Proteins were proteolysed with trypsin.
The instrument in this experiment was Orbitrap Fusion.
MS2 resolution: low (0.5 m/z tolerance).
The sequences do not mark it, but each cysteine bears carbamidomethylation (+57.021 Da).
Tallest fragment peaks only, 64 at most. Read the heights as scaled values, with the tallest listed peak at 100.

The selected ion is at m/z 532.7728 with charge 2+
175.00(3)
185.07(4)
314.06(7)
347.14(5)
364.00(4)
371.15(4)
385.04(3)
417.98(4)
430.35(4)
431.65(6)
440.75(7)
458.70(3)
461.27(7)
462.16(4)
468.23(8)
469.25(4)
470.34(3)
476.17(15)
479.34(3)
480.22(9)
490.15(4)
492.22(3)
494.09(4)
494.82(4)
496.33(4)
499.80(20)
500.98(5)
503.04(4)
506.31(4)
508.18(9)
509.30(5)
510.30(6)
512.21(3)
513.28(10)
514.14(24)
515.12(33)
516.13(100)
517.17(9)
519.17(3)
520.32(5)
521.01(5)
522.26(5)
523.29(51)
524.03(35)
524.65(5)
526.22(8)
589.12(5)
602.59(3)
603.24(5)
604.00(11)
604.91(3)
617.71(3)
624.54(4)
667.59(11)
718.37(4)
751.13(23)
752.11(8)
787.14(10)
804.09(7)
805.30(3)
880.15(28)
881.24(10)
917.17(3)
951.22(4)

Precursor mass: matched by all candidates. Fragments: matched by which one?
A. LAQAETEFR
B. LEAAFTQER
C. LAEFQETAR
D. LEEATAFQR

(C)
b and y ions matched to peaks: 8 for A, 6 for B, 13 for C and 5 for D.

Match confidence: 99%
Fragment ions:
ion	m/z
y1	175.00
b2	185.07
b3	314.06
y3	347.14
b4	461.27
y4	476.17
parent-H2O++	523.29
b5	589.12
y5	604.00
y5 M+1	604.91
b6	718.37
y6	751.13
y6 M+1	752.11
y7	880.15
y7 M+1	881.24
y8	951.22